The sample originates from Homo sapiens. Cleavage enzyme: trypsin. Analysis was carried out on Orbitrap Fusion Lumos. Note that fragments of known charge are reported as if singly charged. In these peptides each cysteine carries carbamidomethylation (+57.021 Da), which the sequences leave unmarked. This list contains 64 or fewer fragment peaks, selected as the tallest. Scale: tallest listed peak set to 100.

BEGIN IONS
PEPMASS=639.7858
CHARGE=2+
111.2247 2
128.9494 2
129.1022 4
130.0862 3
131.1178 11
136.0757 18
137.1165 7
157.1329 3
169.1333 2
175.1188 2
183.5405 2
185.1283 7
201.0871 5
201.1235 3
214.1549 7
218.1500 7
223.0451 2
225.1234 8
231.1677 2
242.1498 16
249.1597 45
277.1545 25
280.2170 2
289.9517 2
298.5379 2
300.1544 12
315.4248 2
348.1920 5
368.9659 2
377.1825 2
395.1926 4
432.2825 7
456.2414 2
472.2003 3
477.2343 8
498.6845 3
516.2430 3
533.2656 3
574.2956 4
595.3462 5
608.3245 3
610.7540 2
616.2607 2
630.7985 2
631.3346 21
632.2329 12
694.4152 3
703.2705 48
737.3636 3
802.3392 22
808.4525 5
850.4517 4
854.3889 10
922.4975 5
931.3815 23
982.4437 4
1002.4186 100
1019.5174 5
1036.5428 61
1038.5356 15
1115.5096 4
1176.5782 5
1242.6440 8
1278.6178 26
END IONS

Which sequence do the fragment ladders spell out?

The precursor at m/z 639.7858 with charge 2+ has a neutral mass of 1277.557 Da.

y ions in order from the C-terminus, measured from water plus a proton (19.018):
y1 185.1283: +166.1105 = R(+10.01)
y2 300.1544: +115.0261 = D
y4 472.2003: +172.0459 = perhaps D + G (order unknown)
y5 632.2329: +160.0326 = C(+57.02)
y6 703.2705: +71.0376 = A
y7 802.3392: +99.0687 = V
y8 931.3815: +129.0423 = E
y9 1002.4186: +71.0371 = A
y10 1115.5096: +113.0910 = L/I
Between the last y ion and the whole peptide (MH+): 163.05 = Y

The b ladder begins at 1.007 (a proton) and is read from the N-terminus:
b2 277.1545: +276.1472 = perhaps L/I + Y (order unknown)
b3 348.1920: +71.0375 = A
b4 477.2343: +129.0423 = E

These steps get as far as YLAEVAC(172.0459 Da)DR[Label:13C(6)15N(4)], leaving the gaps open. Mass does not tell L from I, so L stands for either.

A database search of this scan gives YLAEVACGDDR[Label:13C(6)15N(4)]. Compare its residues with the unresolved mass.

Gap 172.0459 -> GD (172.048)
The whole peptide comes to 1277.559 Da, against 1277.557 measured.

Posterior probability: 99%
Labelled peaks: imm. Y (136.0757) | y1 (185.1283) | internal AE (201.0871) | a2 (249.1597) | b2 (277.1545) | y2 (300.1544) | b3 (348.1920) | y4 (472.2003) | b4 (477.2343) | y5 (632.2329) | y6 (703.2705) | y7 (802.3392) | y8 (931.3815) | y9 (1002.4186) | y10 (1115.5096)